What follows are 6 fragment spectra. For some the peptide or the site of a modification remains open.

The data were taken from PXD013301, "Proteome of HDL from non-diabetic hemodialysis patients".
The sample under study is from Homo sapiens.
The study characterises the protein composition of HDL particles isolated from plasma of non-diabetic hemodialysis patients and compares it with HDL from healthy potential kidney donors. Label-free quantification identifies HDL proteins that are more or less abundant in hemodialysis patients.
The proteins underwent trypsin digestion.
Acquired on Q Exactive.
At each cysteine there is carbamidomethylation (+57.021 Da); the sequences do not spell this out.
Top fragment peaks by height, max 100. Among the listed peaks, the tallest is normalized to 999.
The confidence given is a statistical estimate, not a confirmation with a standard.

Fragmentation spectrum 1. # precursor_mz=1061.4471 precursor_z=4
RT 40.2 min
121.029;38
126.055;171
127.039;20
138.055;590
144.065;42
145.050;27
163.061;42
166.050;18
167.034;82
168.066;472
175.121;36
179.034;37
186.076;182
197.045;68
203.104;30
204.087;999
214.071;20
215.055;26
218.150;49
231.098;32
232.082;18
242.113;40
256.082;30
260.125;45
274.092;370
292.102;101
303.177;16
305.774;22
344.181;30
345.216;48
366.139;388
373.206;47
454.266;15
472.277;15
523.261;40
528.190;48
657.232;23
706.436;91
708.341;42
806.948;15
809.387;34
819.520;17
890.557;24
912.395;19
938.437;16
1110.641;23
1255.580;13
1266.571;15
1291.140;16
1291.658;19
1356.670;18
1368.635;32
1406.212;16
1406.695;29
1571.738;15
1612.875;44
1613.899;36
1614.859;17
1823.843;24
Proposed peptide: unassigned

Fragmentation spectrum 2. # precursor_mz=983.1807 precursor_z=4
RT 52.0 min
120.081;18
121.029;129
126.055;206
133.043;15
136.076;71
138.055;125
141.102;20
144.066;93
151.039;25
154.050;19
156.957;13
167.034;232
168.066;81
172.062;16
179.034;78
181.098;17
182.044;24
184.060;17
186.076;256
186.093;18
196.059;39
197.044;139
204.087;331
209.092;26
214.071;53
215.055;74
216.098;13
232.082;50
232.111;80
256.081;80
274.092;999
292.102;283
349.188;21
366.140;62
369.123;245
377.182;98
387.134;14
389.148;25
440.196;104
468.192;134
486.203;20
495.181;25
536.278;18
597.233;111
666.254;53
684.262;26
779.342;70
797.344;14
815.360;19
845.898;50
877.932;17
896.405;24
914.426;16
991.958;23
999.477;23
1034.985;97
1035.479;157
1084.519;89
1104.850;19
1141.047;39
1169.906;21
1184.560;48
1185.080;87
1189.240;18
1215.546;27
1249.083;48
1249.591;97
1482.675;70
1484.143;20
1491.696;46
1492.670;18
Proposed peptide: EPCVESLVSQYFQTVTDYGKDLM(+15.99)EK plus O-linked sugar of composition HexNAc1Hex1NeuAc2 (+947.323 Da), site not determined (0.90)
Marked peaks: imm(F) 120.081; imm(C(cam)) 133.043; imm(Y) 136.076; oxonium HexNAc fragment 138.055; oxonium HexNAc fragment 144.066; oxonium HexNAc-2H2O 168.066; oxonium HexNAc-H2O 186.076; oxonium HexNAc 204.087; b2-H2O 209.092; internal-SQ 216.098; oxonium NeuAc-H2O 274.092; oxonium NeuAc 292.102; internal-YGK 349.188; oxonium HexHexNAc 366.140; b3-H2O 369.123; internal-FQT 377.182; b3 387.134; internal-CVE 389.148; b4-H2O 468.192; b4 486.203; y4 536.278; b5-H2O 597.233; b6-H2O 684.262; b7-H2O 797.344; b7 815.360; y14^2+ 845.898; b8-H2O 896.405; b8 914.426; y8 999.477; y17^2+ 1034.985; y17^2+ M+1 1035.479; y18^2+ 1084.519; y19^2+ 1141.047; y20^2+ 1184.560; y10 1215.546; y21^2+ 1249.083; y21^2+ M+1 1249.591; Y0^2+ 1491.696

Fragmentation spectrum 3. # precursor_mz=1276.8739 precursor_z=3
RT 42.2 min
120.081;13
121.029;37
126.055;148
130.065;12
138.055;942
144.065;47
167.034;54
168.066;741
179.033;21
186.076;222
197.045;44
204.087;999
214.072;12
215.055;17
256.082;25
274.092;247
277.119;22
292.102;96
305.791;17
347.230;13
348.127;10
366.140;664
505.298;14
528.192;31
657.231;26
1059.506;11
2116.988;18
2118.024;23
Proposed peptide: none found

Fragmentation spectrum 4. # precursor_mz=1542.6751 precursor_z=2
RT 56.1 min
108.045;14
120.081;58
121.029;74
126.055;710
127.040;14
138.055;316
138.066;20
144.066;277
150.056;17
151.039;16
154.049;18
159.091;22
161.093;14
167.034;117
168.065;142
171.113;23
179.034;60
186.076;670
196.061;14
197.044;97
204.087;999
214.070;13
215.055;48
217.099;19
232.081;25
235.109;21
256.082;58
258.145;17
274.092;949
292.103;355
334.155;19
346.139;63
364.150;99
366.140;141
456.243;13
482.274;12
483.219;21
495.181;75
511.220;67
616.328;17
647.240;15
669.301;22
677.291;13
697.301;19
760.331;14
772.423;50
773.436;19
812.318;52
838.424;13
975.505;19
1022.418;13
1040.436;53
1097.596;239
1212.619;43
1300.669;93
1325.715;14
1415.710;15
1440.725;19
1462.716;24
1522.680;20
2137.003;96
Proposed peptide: FSEFWDLDPEVRPTSAVAA and O-linked sugar of composition HexNAc1Hex1NeuAc2 (+947.323 Da), position not fixed by the fragments (0.90)
Marked peaks: imm(F) 120.081; oxonium HexNAc fragment 138.055; oxonium HexNAc fragment 144.066; imm(W) 159.091; y2 161.093; oxonium HexNAc-2H2O 168.065; internal-AV 171.113; oxonium HexNAc-H2O 186.076; oxonium HexNAc 204.087; b2-H2O 217.099; b2 235.109; internal-SAV 258.145; oxonium NeuAc-H2O 274.092; oxonium NeuAc 292.103; internal-FW 334.155; b3-H2O 346.139; b3 364.150; oxonium HexHexNAc 366.140; internal-PTSAV 456.243; internal-PEVR 482.274; b4 511.220; y7 616.328; a5 669.301; b5 697.301; y8 772.423; b6 812.318; b8-H2O 1022.418; b8 1040.436; y11 1097.596; y12 1212.619; y13 1325.715; y14 1440.725; Y0 2137.003

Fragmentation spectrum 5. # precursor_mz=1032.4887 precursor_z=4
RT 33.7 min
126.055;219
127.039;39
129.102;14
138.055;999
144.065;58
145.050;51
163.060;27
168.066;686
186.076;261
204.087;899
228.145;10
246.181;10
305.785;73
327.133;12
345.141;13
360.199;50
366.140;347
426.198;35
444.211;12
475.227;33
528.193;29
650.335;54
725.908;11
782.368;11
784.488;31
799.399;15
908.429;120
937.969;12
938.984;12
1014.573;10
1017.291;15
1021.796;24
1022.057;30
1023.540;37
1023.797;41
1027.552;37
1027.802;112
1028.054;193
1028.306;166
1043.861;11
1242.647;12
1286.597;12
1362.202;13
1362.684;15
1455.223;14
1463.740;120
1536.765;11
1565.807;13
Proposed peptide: ADGTVNQIEGEATPVN(+1403.51)LTEPAKLEVK (0.90)
Protein match: Apolipoprotein D (APOD, P05090)
Marked peaks: y1-H2O 129.102; oxonium HexNAc fragment 138.055; oxonium HexNAc fragment 144.065; oxonium HexNAc-2H2O 168.066; oxonium HexNAc-H2O 186.076; oxonium HexNAc 204.087; y2 246.181; b4-H2O 327.133; b4 345.141; oxonium HexHexNAc 366.140; b5-H2O 426.198; b5 444.211; oxonium Hex2HexNAc 528.193; b8-NH3 782.368; y7 784.488; b8 799.399; y9 1014.573; Y2^3+ 1043.861; b13 1286.597; Y0^2+ 1362.202; Y1^2+ 1463.740; Y1+Fuc^2+ 1536.765

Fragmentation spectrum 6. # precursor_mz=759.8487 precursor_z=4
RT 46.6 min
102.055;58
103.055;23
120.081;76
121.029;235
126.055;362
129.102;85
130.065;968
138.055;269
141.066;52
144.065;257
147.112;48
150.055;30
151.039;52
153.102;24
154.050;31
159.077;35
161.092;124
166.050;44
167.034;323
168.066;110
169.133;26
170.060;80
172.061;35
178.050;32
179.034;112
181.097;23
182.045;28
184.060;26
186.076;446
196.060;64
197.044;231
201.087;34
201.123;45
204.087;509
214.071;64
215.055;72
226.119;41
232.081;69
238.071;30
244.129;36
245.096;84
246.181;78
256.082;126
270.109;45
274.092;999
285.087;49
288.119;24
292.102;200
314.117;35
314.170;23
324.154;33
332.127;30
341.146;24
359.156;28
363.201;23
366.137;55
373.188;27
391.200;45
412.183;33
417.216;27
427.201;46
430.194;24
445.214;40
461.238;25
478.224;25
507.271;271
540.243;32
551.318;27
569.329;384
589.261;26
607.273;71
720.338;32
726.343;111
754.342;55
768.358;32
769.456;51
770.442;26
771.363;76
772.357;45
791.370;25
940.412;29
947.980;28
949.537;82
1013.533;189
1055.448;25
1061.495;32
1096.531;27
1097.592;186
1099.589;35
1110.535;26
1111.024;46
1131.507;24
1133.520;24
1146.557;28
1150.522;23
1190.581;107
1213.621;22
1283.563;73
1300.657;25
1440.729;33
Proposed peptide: DKFSEFWDLDPEVRPTSAVAA, carrying O-linked sugar of composition HexNAc1Hex1NeuAc1 (+656.228 Da) at an undetermined site (0.90)
Marked peaks: imm(E) 102.055; imm(F) 120.081; oxonium HexNAc fragment 138.055; internal-SA-H2O 141.066; oxonium HexNAc fragment 144.065; internal-SA 159.077; y2 161.092; oxonium HexNAc-2H2O 168.066; oxonium HexNAc-H2O 186.076; oxonium HexNAc 204.087; b2-H2O 226.119; b2 244.129; oxonium NeuAc-H2O 274.092; oxonium NeuAc 292.102; a3 363.201; oxonium HexHexNAc 366.137; b3-H2O 373.188; b3 391.200; b4 478.224; b5-H2O 589.261; b5 607.273; a6 726.343; b6 754.342; b7 940.412; b8 1055.448; y11 1097.592; b19^2+ 1110.535; b9-H2O 1150.522; Y0^2+ 1190.581; b10 1283.563; y14 1440.729